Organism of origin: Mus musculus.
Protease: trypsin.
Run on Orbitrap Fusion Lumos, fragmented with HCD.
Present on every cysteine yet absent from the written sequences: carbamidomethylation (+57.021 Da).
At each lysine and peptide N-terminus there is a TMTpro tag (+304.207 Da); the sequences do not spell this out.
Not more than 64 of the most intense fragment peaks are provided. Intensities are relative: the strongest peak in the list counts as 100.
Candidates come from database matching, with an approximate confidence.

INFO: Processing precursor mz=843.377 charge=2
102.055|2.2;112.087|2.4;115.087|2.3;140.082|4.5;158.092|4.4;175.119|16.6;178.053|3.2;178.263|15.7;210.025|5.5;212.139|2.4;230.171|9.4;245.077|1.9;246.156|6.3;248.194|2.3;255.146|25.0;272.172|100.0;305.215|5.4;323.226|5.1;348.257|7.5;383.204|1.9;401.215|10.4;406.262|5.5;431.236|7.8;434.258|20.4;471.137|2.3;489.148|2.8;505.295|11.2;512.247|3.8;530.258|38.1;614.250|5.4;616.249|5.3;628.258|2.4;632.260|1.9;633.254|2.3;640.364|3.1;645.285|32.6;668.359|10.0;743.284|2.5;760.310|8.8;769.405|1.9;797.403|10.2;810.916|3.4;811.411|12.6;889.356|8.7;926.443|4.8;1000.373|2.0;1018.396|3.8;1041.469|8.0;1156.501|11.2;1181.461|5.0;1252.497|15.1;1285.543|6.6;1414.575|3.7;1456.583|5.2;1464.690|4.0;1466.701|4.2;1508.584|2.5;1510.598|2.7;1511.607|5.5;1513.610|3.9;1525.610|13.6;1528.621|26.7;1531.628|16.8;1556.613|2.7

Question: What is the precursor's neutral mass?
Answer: It comes to 1684.739 Da, via (m/z − 1.00728) × 2.

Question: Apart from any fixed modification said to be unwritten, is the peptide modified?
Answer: No reportable modification.

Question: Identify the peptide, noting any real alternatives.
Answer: EAYEEDDEEPR
Match confidence: 99%

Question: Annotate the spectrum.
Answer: [(175.119, "y1+ +R"), (272.172, "y2+ +P"), (401.215, "y3+ +E"), (530.258, "y4+ +E"), (645.285, "y5+ +D"), (760.310, "y6+ +D"), (889.356, "y7+ +E"), (1018.396, "y8+ +E"), (1181.461, "y9+ +Y"), (1252.497, "y10+ +A"), (434.258, "b1+ +E"), (505.295, "b2+ +A"), (668.359, "b3+ +Y"), (797.403, "b4+ +E"), (926.443, "b5+ +E"), (1041.469, "b6+ +D"), (1156.501, "b7+ +D"), (1285.543, "b8+ +E"), (1414.575, "b9+ +E"), (158.092, "y1-NH3+"), (255.146, "y2-NH3+"), (383.204, "y3-H2O+"), (512.247, "y4-H2O+"), (628.258, "y5-NH3+"), (743.284, "y6-NH3+"), (406.262, "a1+"), (640.364, "a3+"), (769.405, "a4+"), (245.077, "internal ED"), (489.148, "internal EEDD"), (102.055, "E immonium"), (112.087, "R-NH3 immonium"), (305.215, "tag ion")]